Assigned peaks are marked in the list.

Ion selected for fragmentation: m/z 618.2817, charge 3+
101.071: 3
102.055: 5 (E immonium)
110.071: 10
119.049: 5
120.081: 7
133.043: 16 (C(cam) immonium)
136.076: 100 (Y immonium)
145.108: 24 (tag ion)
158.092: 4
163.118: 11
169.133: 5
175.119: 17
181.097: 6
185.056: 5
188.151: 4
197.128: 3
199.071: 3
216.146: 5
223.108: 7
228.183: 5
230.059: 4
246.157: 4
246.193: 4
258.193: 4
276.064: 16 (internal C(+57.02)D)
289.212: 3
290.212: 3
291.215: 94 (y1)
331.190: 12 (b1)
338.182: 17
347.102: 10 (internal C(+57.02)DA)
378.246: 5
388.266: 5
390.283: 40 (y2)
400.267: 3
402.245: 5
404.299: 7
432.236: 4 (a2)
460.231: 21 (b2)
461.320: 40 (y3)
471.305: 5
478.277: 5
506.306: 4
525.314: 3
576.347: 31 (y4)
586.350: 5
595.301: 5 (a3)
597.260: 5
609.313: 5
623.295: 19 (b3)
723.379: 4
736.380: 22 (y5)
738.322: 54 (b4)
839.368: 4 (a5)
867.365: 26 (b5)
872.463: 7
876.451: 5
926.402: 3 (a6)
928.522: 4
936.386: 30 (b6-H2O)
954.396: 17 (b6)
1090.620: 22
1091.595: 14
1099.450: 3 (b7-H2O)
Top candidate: (+144.10)-WEYDESYC(+57.02)DAVK(+144.10)
Match probability: 0.99
Also possible: none
PTMs: an iTRAQ 4-plex tag on the N-terminus, carbamidomethylation on C8 and an iTRAQ 4-plex tag on K12
Monoisotopic mass: 1851.8229 Da
Precursor error: +0.2 ppm
Matched intensity: 70%
Bonds covered: 11 of 11
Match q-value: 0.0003
Protein: Glycosaminoglycan xylosylkinase (Fam20b, Q8VCS3)
Residues: 250-261

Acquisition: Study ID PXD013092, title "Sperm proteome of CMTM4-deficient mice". Species of origin: Mus musculus. Experimental condition: material: sperm; itraq mix: Cmtm4 knockout and wild type. Digestion of the proteins employed trypsin. Analysis was carried out on Q Exactive.